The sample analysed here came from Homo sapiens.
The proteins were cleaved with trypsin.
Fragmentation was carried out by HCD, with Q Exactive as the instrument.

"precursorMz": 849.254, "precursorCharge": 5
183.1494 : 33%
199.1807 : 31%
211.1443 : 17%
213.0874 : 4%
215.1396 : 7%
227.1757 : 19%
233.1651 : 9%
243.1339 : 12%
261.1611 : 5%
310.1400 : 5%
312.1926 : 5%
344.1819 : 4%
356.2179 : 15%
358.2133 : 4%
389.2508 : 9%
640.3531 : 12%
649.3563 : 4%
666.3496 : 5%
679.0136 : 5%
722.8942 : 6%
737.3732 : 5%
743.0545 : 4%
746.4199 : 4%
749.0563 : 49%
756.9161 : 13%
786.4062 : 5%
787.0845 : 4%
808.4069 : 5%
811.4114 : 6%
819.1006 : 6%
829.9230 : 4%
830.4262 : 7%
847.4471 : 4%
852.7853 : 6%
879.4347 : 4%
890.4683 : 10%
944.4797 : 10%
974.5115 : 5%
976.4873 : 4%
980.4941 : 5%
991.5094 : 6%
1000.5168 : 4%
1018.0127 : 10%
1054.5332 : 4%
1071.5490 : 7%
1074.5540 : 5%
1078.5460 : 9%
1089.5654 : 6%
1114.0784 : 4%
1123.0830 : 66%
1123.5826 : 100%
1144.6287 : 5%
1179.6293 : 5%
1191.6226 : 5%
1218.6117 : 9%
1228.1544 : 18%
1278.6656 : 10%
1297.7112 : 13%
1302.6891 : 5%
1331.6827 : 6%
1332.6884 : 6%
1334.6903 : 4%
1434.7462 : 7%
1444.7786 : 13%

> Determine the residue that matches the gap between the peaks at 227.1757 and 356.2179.
Difference 129.0422, in line with glutamate (E) (residue mass 129.0426).

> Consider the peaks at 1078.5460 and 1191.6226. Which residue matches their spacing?
They sit 113.0766 apart, and that matches leucine or isoleucine (L/I) (residue mass 113.0841).

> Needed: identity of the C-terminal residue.
Arginine (R).

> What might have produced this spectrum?
IIEIEGNRLTSAFIETPIPLFTQSHGVSLSTGSGGKDLTR
Posterior probability: 99%

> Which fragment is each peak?
  183.1494 int(PI-CO)
  199.1807 a2
  211.1443 int(PI)
  215.1396 int(LT)
  227.1757 b2
  233.1651 int(FI-CO)
  243.1339 int(IE)
  261.1611 int(FI)
  312.1926 int(TPI)
  344.1819 int(IET)
  356.2179 b3
  358.2133 int(PLF)
  389.2508 y3
  640.3531 b12-H2O++
  649.3563 b12++
  679.0136 y20+++
  722.8942 b13++
  746.4199 y7
  749.0563 y22+++
  786.4062 y16++
  819.1006 y24+++
  829.9230 y17++
  830.4262 y17++ 13C
  852.7853 y25+++
  890.4683 y9
  944.4797 y19++
  991.5094 y10
  1018.0127 y20++
  1074.5540 y21++
  1078.5460 y11
  1114.0784 y22-H2O++
  1123.0830 y22++
  1123.5826 y22++ 13C
  1179.6293 y23++
  1191.6226 y12
  1228.1544 y24++
  1278.6656 y13
  1297.7112 b12
  1334.6903 y26-NH3++
  1434.7462 y15
  1444.7786 b13

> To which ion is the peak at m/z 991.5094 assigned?
Peak m/z 991.5094 -> y10: the last 10 residues (TGSGGKDLTR), charge 1+.

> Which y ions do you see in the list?
y3, y7, y9, y10, y11, y12, y13, y15, y16, y17, y19, y20, y21, y22, y23, y24 and y25.